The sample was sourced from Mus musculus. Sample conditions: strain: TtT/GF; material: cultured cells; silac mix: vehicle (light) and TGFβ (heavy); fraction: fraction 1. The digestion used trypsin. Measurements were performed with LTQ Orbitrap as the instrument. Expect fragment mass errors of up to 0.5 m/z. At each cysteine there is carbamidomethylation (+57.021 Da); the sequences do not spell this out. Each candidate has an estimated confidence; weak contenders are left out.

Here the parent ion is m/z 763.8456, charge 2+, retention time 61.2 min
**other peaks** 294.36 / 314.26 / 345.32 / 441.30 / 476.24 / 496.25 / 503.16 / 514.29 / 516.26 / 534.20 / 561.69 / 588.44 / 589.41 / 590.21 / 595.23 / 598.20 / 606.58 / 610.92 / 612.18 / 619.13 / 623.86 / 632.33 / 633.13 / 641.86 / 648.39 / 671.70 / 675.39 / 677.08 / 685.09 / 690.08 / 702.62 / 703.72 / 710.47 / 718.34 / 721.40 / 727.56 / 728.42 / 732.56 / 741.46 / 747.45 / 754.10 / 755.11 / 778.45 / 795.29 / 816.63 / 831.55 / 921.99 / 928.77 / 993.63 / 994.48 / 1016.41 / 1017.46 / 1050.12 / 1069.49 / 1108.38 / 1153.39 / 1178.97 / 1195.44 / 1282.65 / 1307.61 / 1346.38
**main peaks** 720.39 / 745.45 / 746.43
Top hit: DESSDNFGSFFLR(+6.02) - strong, 90%
Calculated monoisotopic mass: 1525.6781 Da | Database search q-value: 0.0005 | From protein: Leucine-rich PPR motif-containing protein, mitochondrial (Lrpprc, Q6PB66) | Position in protein: 365-377 | Protein's organism: Mus musculus | Neutral mass: 1525.677 Da
Marked peaks: y_2 at 294.36, y_3 at 441.30, y_4 at 588.44, y_5 at 675.39, y_6 at 732.56, y_8 at 993.63, y_11 at 1282.65, y_11++ at 641.86, b_5 at 534.20, b_7 at 795.29, y_4 isotope at 589.41, y_8 isotope at 994.48